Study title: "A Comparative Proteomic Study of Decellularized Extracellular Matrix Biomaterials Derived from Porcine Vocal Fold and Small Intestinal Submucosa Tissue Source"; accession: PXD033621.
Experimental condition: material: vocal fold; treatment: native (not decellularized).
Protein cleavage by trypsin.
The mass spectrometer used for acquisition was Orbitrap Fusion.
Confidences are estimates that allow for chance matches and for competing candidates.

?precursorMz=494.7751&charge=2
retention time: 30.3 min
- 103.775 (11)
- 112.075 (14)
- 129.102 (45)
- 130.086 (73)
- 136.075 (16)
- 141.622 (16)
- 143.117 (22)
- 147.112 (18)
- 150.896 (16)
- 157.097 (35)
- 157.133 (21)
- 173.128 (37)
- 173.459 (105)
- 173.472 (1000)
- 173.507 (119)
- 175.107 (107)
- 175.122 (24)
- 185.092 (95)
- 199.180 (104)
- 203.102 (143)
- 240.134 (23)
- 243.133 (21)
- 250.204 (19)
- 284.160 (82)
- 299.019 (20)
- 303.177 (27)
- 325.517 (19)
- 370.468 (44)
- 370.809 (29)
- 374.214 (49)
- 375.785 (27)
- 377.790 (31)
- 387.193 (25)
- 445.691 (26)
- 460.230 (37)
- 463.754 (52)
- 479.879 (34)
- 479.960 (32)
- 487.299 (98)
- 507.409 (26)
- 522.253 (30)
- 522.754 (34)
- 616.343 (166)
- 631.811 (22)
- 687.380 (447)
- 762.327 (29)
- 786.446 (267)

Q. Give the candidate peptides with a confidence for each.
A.
1. TTVAELAQR [near certain]

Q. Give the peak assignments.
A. 175.122 (y1 +R); 303.177 (y2 +Q); 374.214 (y3 +A); 487.299 (y4 +L); 616.343 (y5 +E); 687.380 (y6 +A); 786.446 (y7 +V); 203.102 (b2 +TT); 185.092 (b2-18); 284.160 (b3-18); 175.107 (a2); 243.133 (int. EL)

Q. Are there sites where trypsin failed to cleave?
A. None.

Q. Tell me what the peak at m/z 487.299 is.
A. The ion y4 gives the peak at m/z 487.299; it corresponds to the last 4 residues (LAQR), charge 1+.